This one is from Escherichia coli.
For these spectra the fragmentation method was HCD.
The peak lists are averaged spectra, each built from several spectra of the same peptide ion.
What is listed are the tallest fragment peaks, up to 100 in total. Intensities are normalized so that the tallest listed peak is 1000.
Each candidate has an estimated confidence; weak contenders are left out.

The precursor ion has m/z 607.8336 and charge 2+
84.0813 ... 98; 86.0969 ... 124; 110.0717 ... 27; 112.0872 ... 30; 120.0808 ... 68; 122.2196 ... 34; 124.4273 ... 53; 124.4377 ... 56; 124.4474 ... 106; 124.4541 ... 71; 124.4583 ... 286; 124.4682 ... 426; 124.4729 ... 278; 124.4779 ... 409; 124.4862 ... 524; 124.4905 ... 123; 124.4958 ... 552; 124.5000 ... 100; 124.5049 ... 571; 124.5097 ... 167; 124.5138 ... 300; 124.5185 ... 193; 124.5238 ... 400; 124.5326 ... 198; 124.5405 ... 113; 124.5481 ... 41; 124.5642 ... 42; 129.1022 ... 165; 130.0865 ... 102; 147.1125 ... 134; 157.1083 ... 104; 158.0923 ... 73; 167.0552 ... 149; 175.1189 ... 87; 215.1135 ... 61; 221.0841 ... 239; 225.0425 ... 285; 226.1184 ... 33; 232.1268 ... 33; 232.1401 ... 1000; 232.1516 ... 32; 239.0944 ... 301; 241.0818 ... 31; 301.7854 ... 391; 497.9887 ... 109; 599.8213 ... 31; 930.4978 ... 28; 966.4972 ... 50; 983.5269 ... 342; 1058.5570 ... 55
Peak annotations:
175.12 → y1
232.14 → y2
930.50 → y9
1058.56 → y10
983.53 → b9
157.11 → y1-H2O
158.09 → y1-NH3
215.11 → y2-NH3
966.50 → b9-NH3
86.10 → imm L/I
112.09 → imm R-NH3
First choice: RQLVNGTVDGR
Estimated confidence: 0.90
Alternatives: -
PTMs: none
Theoretical neutral mass: 1213.6527 Da
Explained intensity: 21%
From protein: Probable phosphoglycerate mutase GpmB (gpmB, P0A7A2)
Organism: Escherichia coli
Residues whose order the peaks leave open: L3-D9